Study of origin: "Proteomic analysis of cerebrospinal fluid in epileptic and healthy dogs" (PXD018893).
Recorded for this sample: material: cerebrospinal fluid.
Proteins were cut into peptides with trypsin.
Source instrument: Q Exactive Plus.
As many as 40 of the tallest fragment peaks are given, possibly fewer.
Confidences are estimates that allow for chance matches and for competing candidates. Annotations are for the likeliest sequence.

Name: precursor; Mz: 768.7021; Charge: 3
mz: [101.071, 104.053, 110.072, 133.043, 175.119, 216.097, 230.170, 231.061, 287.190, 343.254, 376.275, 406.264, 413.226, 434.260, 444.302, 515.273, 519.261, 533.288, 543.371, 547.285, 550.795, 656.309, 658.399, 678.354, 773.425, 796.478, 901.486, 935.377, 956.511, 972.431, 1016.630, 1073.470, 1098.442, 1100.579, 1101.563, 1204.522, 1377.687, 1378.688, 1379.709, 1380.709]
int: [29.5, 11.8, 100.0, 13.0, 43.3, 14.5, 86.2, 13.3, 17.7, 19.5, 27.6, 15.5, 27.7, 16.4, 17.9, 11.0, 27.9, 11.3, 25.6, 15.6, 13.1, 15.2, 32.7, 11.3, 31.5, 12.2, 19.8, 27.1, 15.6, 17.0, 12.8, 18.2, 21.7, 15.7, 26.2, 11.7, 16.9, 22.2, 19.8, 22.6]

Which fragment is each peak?
175.119 [y1 +R]; 413.226 [y3 +HT]; 656.309 [y6 +AGD]; 972.431 [y9 +GQM]; 1073.470 [y10 +T]; 1204.522 [y11 +M]; 343.254 [b1 +[TMT6plex]-L]; 444.302 [b2 +T]; 543.371 [b3 +V]; 658.399 [b4 +D]; 773.425 [b5 +D]; 901.486 [b6 +Q]; 1100.579 [b8 +QA]; 231.061 [int DD]; 101.071 [immonium Q]; 104.053 [immonium M]; 110.072 [immonium H]; 230.170 [intact tag]

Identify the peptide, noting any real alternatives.
#1 [TMT6plex]-LTVDDQQAMTGQMAGDHTR, 99%

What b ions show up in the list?
b1, b2, b3, b4, b5, b6 and b8.

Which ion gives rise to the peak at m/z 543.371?
m/z 543.371, ion b3, the first 3 residues (LTV), charge 1+.

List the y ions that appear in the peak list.
y1, y3, y6, y9, y10 and y11.